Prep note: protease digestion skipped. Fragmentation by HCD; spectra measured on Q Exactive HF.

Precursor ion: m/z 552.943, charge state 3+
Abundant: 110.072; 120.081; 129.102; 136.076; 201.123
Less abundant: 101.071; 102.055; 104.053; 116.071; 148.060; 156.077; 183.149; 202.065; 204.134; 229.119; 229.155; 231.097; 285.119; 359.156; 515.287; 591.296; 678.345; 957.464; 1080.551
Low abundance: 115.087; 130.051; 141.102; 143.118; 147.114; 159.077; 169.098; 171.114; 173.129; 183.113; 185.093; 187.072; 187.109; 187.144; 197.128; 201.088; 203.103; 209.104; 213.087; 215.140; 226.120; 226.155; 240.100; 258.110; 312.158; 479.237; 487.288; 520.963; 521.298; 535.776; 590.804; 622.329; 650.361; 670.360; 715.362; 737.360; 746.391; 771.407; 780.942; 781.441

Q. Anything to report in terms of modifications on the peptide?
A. No, nothing to report.

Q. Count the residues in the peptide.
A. 15 residues.

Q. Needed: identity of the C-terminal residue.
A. Glutamate, E.

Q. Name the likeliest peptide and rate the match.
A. DLTEQIGETGKSIHE, firm

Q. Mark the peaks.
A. 201.12 -> a2; 110.07 -> Imm-H; 102.06 -> Imm-E; 229.12 -> b2; 285.12 -> y2; 957.46 -> y9; 101.07 -> Imm-Q; 359.16 -> int. TEQ; 148.06 -> y1; 678.35 -> b13-NH3 2+; 591.30 -> y11-NH3 2+; 590.80 -> y11-H2O 2+; 535.78 -> y10 2+; 479.24 -> y9 2+; 130.05 -> y1-H2O; 771.41 -> y7; 670.36 -> y6; 312.16 -> b3-H2O